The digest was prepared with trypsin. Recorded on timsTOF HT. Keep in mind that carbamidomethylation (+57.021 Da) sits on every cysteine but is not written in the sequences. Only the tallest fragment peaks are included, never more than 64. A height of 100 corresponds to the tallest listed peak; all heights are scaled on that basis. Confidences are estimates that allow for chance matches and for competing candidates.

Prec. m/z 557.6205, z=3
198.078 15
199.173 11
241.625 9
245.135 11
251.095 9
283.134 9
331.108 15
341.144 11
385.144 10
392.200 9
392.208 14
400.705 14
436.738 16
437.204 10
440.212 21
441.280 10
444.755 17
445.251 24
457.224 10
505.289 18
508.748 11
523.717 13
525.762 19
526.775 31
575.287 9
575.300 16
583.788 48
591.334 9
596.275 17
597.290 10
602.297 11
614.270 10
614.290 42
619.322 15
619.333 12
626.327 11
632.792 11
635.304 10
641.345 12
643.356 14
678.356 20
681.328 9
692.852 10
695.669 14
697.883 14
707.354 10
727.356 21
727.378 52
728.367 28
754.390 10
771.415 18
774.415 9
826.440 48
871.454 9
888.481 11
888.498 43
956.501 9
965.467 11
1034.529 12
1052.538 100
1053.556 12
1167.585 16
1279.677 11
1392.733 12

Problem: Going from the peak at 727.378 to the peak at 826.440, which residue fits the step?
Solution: Spacing 99.062 -> valine (V), residue mass 99.068.

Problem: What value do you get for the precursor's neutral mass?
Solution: A neutral mass of 1669.840 Da follows from (m/z − 1.00728) × 3.

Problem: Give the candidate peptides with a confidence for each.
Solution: FMLINPEVIDQSHK
Estimated probability: 99%

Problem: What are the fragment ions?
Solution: 241.625 [y4-NH3^2], 341.144 [int. NPE], 392.200 [b3], 440.212 [int. NPEV], 505.289 [b4], 526.775 [y9^2], 575.287 [y10-NH3^2], 583.788 [y10^2], 591.334 [a5], 596.275 [y5-H2O], 602.297 [b5-NH3], 614.290 [y5], 619.333 [b5], 727.378 [y6], 826.440 [y7], 1034.529 [y9-H2O], 1052.538 [y9], 1279.677 [y11], 1392.733 [y12]

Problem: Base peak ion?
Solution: The peak at m/z 1052.538 comes from y9, that is, the last 9 residues (PEVIDQSHK), charge 1+.

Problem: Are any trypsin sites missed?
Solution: Missed sites: 0.

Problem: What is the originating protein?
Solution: Uncharacterized protein (NEF87_004633, A0ABY6HY84), residues 120 to 133.